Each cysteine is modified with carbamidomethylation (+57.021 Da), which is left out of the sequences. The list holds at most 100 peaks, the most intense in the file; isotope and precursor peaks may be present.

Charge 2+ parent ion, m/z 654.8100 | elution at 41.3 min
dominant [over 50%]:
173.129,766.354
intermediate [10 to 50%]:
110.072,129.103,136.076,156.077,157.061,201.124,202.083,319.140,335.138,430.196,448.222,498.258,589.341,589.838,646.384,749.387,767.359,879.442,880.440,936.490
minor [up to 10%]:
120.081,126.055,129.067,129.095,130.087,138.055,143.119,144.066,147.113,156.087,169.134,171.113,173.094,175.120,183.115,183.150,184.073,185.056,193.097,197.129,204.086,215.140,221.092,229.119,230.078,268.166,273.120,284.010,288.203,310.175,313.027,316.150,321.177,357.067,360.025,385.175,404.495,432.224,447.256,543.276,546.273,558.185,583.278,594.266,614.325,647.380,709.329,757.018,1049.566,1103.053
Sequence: SLDNLGYNLYH
ID confidence: very likely
PTMs: none
Molecular formula: C59H85N15O19
Theoretical neutral mass: 1307.6146 Da
Mass error: -7.0 ppm
Matched intensity: 54%
Bond coverage: 9 of 10
Organism: Homo sapiens
Observed mass: 1307.605 Da
Peak labels:
y1	156.077
y2	319.140
y3	432.224
y4	546.273
y5	709.329
y6	766.354
y7	879.442
b2	201.124
b3	316.150
b4	430.196
b5	543.276
b2-H2O	183.115
b6-NH3	583.278
a2	173.129
internal-LG-CO	143.119
internal-LG	171.113
internal-GY-CO	193.097
internal-DN-CO	202.083
internal-GY	221.092
internal-LD	229.119
internal-DN	230.078
internal-GYN	335.138
internal-NLGY	448.222
imm(H)	110.072
imm(Y)	136.076
y6 isotope	767.359

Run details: Sample species: Homo sapiens. Fragmentation used: HCD.